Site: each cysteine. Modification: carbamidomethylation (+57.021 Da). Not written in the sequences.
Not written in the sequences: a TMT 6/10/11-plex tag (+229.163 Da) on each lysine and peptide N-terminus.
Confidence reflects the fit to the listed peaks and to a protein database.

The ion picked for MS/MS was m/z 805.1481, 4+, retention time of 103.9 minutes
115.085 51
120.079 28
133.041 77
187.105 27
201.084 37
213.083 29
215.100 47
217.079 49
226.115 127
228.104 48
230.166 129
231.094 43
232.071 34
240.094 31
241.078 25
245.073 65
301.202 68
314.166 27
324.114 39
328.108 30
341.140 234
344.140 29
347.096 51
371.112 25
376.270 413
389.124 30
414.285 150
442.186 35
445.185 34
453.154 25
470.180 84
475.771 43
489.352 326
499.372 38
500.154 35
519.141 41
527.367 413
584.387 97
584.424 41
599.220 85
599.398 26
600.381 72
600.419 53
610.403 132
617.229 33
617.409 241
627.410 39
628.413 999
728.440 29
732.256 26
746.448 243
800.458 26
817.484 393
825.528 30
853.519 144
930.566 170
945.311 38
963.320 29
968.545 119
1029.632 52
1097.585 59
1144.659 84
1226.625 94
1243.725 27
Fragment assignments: 376.27: y1; 489.35: y2; 617.41: y3; 746.45: y4; 817.48: y5; 930.57: y6; 1029.63: y7; 1144.66: y8; 1243.73: y9; 301.20: b1; 414.29: b2; 527.37: b3; 628.41: b4; 853.52: b6; 968.55: b7; 1097.59: b8; 1226.63: b9; 599.40: y3-H2O; 600.38: y3-NH3; 728.44: y4-H2O; 800.46: y5-NH3; 610.40: b4-H2O; 499.37: a3; 600.42: a4; 825.53: a6; 187.11: int(VD-CO); 201.08: int(AE); 213.08: int(TE-H2O); 215.10: int(VD); 217.08: int(DT); 226.12: int(PQ); 231.09: int(TE); 232.07: int(CA); 245.07: int(DE); 314.17: int(VDV); 341.14: int(PQD); 344.14: int(EVD); 347.10: int(CAD); 389.12: int(DGDT); 442.19: int(TPQD); 445.19: int(DTEV); 470.18: int(PQDE); 599.22: int(PQDEE); 133.04: immonium C(cam); 230.17: intact tag
Rank 1: ALLTPQDEECADGDTEVDVIAEQLK (prob. 99%)
Modifications: only the fixed ones; Error: -14.9 ppm; Share of listed intensity explained: 89%; Bond coverage: 17 of 24; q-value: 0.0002; From protein: DmX-like protein 2 (Dmxl2, Q8BPN8); Location: 2014-2038; Observed mass: 3216.563 Da; Stretches of unproven order: P5-Q6, C10-E16

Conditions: The analysed material came from Mus musculus. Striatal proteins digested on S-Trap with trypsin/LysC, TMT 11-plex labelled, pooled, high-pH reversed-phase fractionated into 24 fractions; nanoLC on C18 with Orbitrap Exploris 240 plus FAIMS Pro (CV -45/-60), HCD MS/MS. The sample: run type: fraction series; material: striatum; mixed conditions: vehicle + L-dopa and sitagliptin + L-dopa; fraction: fraction 05. Protease: trypsin. MS/MS on Orbitrap Exploris 240, fragmentation by HCD.